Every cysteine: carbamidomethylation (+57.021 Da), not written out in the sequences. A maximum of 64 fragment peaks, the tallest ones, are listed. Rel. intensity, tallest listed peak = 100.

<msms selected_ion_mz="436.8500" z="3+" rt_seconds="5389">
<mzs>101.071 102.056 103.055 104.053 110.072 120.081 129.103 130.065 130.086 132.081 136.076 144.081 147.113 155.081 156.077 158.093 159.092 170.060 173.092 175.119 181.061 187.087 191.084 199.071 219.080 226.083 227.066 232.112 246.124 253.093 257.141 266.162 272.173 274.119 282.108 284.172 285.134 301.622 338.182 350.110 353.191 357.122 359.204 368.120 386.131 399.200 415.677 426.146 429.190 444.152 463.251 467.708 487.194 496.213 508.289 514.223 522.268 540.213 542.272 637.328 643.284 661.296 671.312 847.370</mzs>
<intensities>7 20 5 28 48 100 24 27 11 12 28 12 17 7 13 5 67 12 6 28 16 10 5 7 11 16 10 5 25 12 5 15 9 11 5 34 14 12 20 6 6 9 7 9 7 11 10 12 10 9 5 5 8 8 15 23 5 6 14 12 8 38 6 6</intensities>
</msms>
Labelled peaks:
147.113 → y1 +K
284.172 → y2 +H
399.200 → y3 +D
514.223 → y4 +D
661.296 → y5 +F
847.370 → y6 +W
467.708 → y7(2+) +S
129.103 → y1-18
130.086 → y1-17
266.162 → y2-18
496.213 → y4-18
643.284 → y5-18
415.677 → y6-17(2+)
226.083 → b2-18
227.066 → b2-17
357.122 → b3-18
444.152 → b4-18
101.071 → a1
191.084 → internal MS-28
219.080 → internal MS
246.124 → internal SW-28
253.093 → internal DH
274.119 → internal SW
368.120 → internal DDH
104.053 → imm. M
110.072 → imm. H
120.081 → imm. F
159.092 → imm. W
Peptide call: QDMSWFDDHK
ID confidence: 0.99
Also possible: none in contention
Calculated mass: 1307.5241 Da
Mass error: +3.1 ppm
Bonds covered: 7 of 9
Protein: Phosphatidylcholine translocator ABCB4 (ABCB4, P21439)
Location: 798-807
Organism: Homo sapiens
Precursor neutral mass: 1307.528 Da
Residues whose order the peaks leave open: Q1-M3

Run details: The sample derives from Homo sapiens. The sample: method: Q Exactive, LC-MS/MS. The protease here was trypsin. Precursor fragmentation: HCD.